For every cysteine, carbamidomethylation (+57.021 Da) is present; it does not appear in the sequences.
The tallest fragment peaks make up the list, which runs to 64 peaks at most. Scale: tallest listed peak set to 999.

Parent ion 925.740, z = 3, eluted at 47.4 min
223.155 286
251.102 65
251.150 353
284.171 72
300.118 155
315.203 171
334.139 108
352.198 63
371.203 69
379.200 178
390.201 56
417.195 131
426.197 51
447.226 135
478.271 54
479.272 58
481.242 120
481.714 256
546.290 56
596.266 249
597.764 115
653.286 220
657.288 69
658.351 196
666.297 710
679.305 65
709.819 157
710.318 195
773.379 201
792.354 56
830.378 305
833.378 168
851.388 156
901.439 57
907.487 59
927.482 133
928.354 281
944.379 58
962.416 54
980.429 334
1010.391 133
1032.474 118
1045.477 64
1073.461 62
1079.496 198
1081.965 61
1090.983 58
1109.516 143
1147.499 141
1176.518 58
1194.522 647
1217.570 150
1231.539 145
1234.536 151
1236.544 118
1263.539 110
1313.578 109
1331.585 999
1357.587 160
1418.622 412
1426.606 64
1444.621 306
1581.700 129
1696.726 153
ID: HITEN[Deamidated]GPTEVDYSPSDMQDSSLSHK [99%]
Mods: deamidation on N5; Organism: Homo sapiens
Peak annotations:
* 1331.59 = y12
* 666.30 = y12++
* 1194.52 = b11
* 1418.62 = y13
* 251.15 = b2
* 980.43 = b9
* 1444.62 = b13
* 223.16 = a2
* 481.71 = b9-H2O++
* 596.27 = b5
* 653.29 = b6
* 773.38 = y7
* 1079.50 = b10
* 658.35 = y6
* 710.32 = y13++ isotope
* 833.38 = b8-H2O
* 1357.59 = b12
* 709.82 = y13++
* 851.39 = b8
* 300.12 = PSD internal
* 1696.73 = y15
* 1234.54 = y11
* 1147.50 = y10
* 417.20 = b8-H2O++
* 481.24 = b4
* 1032.47 = y9
* 597.76 = b11++
* 1313.58 = y12-H2O
* 284.17 = y2
* 371.20 = y3
* 657.29 = y12-H2O++
* 679.31 = b12++
* 251.10 = YS internal
* 1426.61 = b13-H2O
* 352.20 = b3
* 1081.97 = y20-NH3++
* 1176.52 = b11-H2O
* 901.44 = y8
* 962.42 = b9-H2O
* 426.20 = b8++

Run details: Biological source: Homo sapiens. The sample: strain: K562; treatment: none (nuclear proteome); extract: nuclear extract, FASP digest; method: label-free, SAX fractionation; fraction: SAX pH 3. Peptides were fragmented with HCD.